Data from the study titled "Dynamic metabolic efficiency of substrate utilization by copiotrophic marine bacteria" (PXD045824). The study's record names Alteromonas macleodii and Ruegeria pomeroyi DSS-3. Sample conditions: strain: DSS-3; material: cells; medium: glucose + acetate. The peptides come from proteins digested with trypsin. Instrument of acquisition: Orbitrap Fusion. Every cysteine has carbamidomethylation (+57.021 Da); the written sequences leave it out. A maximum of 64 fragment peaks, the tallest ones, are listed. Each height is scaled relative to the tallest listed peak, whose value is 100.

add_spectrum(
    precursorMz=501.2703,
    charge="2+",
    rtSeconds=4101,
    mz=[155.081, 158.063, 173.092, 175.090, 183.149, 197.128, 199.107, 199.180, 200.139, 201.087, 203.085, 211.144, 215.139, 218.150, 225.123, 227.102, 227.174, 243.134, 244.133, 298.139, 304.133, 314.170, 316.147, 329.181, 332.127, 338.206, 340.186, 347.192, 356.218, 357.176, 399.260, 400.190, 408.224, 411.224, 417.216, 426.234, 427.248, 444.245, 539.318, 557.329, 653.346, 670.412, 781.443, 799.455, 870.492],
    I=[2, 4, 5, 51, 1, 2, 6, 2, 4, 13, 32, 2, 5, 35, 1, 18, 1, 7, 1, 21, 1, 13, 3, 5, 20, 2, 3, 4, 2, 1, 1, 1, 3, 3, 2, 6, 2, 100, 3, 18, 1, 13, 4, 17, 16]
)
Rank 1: MAELLPEAK
Est. probability: 0.99
Modifications: none | Molecular formula: C44H76N10O14S | Bonds covered: 7 of 8 | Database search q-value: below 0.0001 | Source protein: Aldolase (SPO1886, Q5LS82)
Identified fragments:
m/z 218.15: y2
m/z 347.19: y3
m/z 444.25: y4
m/z 557.33: y5
m/z 670.41: y6
m/z 799.46: y7
m/z 870.49: y8
m/z 203.09: b2
m/z 332.13: b3
m/z 200.14: y2-H2O
m/z 329.18: y3-H2O
m/z 426.23: y4-H2O
m/z 539.32: y5-H2O
m/z 781.44: y7-H2O
m/z 175.09: a2
m/z 304.13: a3
m/z 173.09: AE-CO internal
m/z 183.15: LP-CO internal
m/z 199.11: PE-CO internal
m/z 199.18: LL-CO internal
m/z 201.09: AE internal
m/z 211.14: LP internal
m/z 215.14: EL-CO internal
m/z 225.12: EL-H2O internal
m/z 227.10: PE internal
m/z 227.17: LL internal
m/z 243.13: EL internal
m/z 298.14: PEA internal
m/z 314.17: AEL internal
m/z 338.21: ELL-H2O internal
m/z 340.19: LPE internal
m/z 356.22: ELL internal
m/z 411.22: LPEA internal